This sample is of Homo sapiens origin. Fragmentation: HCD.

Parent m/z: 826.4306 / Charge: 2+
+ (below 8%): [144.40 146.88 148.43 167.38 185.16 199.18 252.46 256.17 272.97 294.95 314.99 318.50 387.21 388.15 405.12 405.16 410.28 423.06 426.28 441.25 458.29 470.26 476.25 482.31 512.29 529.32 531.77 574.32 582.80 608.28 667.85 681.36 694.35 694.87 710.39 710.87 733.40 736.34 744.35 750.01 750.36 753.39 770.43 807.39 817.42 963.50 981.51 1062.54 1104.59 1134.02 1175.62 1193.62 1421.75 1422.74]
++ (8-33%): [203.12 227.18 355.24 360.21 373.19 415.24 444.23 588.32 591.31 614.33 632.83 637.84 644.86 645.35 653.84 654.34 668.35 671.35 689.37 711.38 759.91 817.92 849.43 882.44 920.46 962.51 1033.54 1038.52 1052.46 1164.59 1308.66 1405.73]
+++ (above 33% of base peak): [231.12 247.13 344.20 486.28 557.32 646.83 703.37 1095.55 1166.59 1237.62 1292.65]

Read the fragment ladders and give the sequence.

For the precursor at m/z 826.4306 in charge state 2+, the neutral mass is 1650.847 Da.

y ions read from the C-terminal end; the starting point is water plus a proton (19.018):
y2 247.13: +228.11 = a gap (could be D + L/I, or E + V, or M + P, in either order)
y3 360.21: +113.08 = L/I
y? 753.39: +393.18 = a gap, not read here
y? 882.44: +129.05 = E
y? 981.51: +99.07 = V
y? 1038.52: +57.01 = G
y? 1095.55: +57.03 = G
y? 1166.59: +71.04 = A
y? 1237.62: +71.03 = A
y? 1308.66: +71.04 = A
y? 1421.75: +113.09 = L/I
Mass difference, last y ion to MH+: 230.10 = a gap (could be E + T, or M + V, in either order)

Reading from the N-terminal end, the b series starts at a proton (1.007):
b2 231.12: +230.11 = a gap (could be M + V, in either order)
b3 344.20: +113.08 = L/I
b4 415.24: +71.04 = A
b5 486.28: +71.04 = A
b6 557.32: +71.04 = A
b7 614.33: +57.01 = G
b8 671.35: +57.02 = G
b9 770.43: +99.08 = V
b? 1164.59: +394.16 = a gap, not read here
b? 1292.65: +128.06 = Q
b? 1405.73: +113.08 = L/I
MH+ - H2O - last b ion: 228.11 = a gap (could be D + L/I, or E + V, in either order)

The complement of y 753.39 lies 265.12 from b 1164.59: a gap (could be H + Q, in either order)

Result: [gap 230.11]LAAAGGVE[gap 265.12]QL[gap 228.11], incomplete where a mass is shown. Read L as L or I.

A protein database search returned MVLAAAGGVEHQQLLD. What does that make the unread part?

- MV: calculated 230.109, observed 230.11
- HQ: calculated 265.117, observed 265.12
- LD: calculated 228.111, observed 228.11
Whole peptide: calculated 1650.840 Da, measured 1650.847.

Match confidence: very high
Labelled peaks: LL-CO internal 199.18 | a2 203.12 | LL internal 227.18 | b2 231.12 | y2 247.13 | LAA internal 256.17 | b3 344.20 | QLL internal 355.24 | y3 360.21 | b4 415.24 | y4-H2O 470.26 | b5 486.28 | a6 529.32 | b6 557.32 | b12 2+ 582.80 | b7 614.33 | b13 2+ 646.83 | b8 671.35 | b14 2+ 703.37 | y14 2+ 711.38 | y6 753.39 | b15 2+ 759.91 | b9 770.43 | p-H2O 2+ 817.42 | p-NH3 2+ 817.92 | y7 882.44 | y8-H2O 963.50 | y8 981.51 | y9 1038.52 | y10 1095.55 | b12 1164.59 | y11 1166.59 | y12 1237.62 | b13 1292.65 | y13 1308.66 | b14 1405.73 | y14 1421.75 | y14 isotope 1422.74